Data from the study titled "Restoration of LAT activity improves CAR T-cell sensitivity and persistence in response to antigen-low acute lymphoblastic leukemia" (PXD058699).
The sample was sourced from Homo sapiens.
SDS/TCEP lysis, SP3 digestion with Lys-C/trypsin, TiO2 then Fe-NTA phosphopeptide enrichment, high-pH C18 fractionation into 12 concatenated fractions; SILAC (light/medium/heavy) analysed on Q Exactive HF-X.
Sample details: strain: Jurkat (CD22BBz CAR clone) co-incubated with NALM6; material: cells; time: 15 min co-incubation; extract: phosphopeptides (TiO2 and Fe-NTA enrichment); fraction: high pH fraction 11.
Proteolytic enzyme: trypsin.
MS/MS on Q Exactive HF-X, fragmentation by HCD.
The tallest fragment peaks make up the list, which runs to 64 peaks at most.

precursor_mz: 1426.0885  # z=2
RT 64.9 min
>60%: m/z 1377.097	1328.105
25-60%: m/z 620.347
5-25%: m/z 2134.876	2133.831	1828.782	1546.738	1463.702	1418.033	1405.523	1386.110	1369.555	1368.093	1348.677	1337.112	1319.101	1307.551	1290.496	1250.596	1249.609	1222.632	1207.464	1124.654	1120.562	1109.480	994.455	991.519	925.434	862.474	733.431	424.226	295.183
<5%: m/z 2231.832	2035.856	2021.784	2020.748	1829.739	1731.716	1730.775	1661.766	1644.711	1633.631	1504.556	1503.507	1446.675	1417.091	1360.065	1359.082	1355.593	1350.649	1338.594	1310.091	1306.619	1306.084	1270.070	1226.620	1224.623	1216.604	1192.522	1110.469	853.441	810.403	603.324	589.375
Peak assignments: 295.183 -> y2+ +NR(+6) | 424.226 -> y3+ +E | 620.347 -> y5+ +PV | 733.431 -> y6+ +L | 862.474 -> y7+ +E | 991.519 -> y8+ +E | 1120.562 -> y9+ +E | 1249.609 -> y10+ +E | 1348.677 -> y11+ +V | 1463.702 -> y12+ +D | 1644.711 -> y13+ +T(ph) | 810.403 -> b7+ | 925.434 -> b8+ +D | 1207.464 -> b10+ +S(ph)D | 1503.507 -> b12+ +T(ph)D | 2231.832 -> b18+ | 603.324 -> y5-NH3+ | 1446.675 -> y12-NH3+ | 1546.738 -> y13-H3PO4+ | 1661.766 -> y14-H3PO4+ | 994.455 -> b9-H3PO4+ | 1109.480 -> b10-H3PO4+ | 1290.496 -> b11-H3PO4+ | 1405.523 -> b12-H3PO4+ | 1633.631 -> b14-H3PO4+ | 1377.097 -> precursor-H3PO4++ | 1417.091 -> precursor-H2O++
Best candidate: SQTTTER(+6)DS(ph)DT(ph)DVEEEELPVENR(+6)
Estimated probability: 98%
Calculated monoisotopic mass: 2850.1520 Da | Precursor mass error: +3.7 ppm | Share of listed intensity explained: 51% | Bond coverage: 13 of 22 | Protein match: Mediator of DNA damage checkpoint protein 1 (MDC1, Q14676) | Organism: Homo sapiens | Stretches of unproven order: S1-R7, S9-D10, P19-V20, N22-R23